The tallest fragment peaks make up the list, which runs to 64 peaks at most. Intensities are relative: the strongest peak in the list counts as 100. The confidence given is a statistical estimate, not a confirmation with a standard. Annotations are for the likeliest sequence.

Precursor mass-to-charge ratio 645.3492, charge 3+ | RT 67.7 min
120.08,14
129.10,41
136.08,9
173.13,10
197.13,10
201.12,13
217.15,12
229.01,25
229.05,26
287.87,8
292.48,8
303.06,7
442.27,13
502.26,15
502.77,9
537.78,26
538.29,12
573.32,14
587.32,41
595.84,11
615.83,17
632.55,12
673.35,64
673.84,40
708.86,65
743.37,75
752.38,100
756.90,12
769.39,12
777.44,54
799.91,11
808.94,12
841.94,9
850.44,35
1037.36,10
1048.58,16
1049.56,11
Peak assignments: y2 +VV 217.15 | b4 442.27 | b7 +PTH 777.44 | b9^2 +PE 502.26 | b10^2 +A 537.78 | b11^2 +V 587.32 | b12^2 +G 615.83 | b13^2 +D 673.35 | b14^2 +A 708.86 | b15^2 +S 752.38 | b16^2 +L 808.94 | b2-NH3^2 120.08 | b15-H2O^2 743.37 | b16-H2O^2 799.91 | b17-H2O^2 850.44 | internal SL-CO 173.13 | internal VP 197.13 | internal SL 201.12
Putative IDs:
1. RVSVPTHPEAVGDASLTVV | 0.99
Molecular formula: C84H140N24O28 | Mass error: -0.6 ppm | Matched intensity: 67% | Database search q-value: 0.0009 | Source protein: Versican core protein (VCAN, P13611) | Observed mass: 1933.026 Da | Residues the ladder does not order: R1-V4, P5-H7, P8-E9

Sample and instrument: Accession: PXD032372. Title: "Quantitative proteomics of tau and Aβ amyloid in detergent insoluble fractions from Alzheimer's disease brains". The specimen is from Homo sapiens. Recorded for this sample: material: frontal cortex; clinical group: Alzheimer's disease. Proteolysis was carried out with Lys-N. MS/MS on Orbitrap Eclipse, fragmentation by HCD.